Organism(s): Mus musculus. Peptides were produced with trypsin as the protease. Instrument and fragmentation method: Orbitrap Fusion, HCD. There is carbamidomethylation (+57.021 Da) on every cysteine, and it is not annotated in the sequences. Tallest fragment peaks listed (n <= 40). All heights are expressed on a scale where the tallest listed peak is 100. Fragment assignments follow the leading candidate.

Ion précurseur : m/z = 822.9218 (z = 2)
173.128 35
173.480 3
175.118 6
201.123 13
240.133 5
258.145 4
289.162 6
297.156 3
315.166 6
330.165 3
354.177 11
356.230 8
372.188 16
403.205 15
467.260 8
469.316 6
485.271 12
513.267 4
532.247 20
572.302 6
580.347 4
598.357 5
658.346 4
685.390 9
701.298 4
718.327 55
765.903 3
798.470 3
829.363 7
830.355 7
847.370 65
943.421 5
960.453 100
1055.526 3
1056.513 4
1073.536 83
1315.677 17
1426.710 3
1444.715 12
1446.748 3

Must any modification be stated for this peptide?
Yes, the peptide is modified: a diglycine remnant of ubiquitin on K4.

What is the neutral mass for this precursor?
The value is 1643.829 Da, the product of (m/z − 1.00728) and 2.

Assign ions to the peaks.
* 175.118 = y_1 +R
* 289.162 = y_2 +N
* 403.205 = y_3 +N
* 532.247 = y_4 +E
* 718.327 = y_5 +W
* 847.370 = y_6 +E
* 960.453 = y_7 +L
* 1073.536 = y_8 +L
* 1315.677 = y_9 +K[GG]
* 658.346 = y_9^2
* 1444.715 = y_10 +E
* 201.123 = b_2 +SI
* 330.165 = b_3 +E
* 572.302 = b_4 +K[GG]
* 685.390 = b_5 +L
* 798.470 = b_6 +L
* 701.298 = y_5-NH3
* 829.363 = y_6-H2O
* 943.421 = y_7-NH3
* 1055.526 = y_8-H2O
* 1056.513 = y_8-NH3
* 1426.710 = y_10-H2O
* 173.128 = a_2
* 354.177 = int(EK[GG]-H2O)
* 356.230 = int(K[GG]L)
* 372.188 = int(EK[GG])
* 467.260 = int(IEK[GG]-H2O)
* 469.316 = int(K[GG]LL)
* 485.271 = int(IEK[GG])
* 598.357 = int(IEK[GG]L)

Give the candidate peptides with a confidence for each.
1) SIEK[GG]LLEWENNR, 99%

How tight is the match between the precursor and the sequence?
The deviation from the calculated m/z of 822.9206 is +1.4 ppm.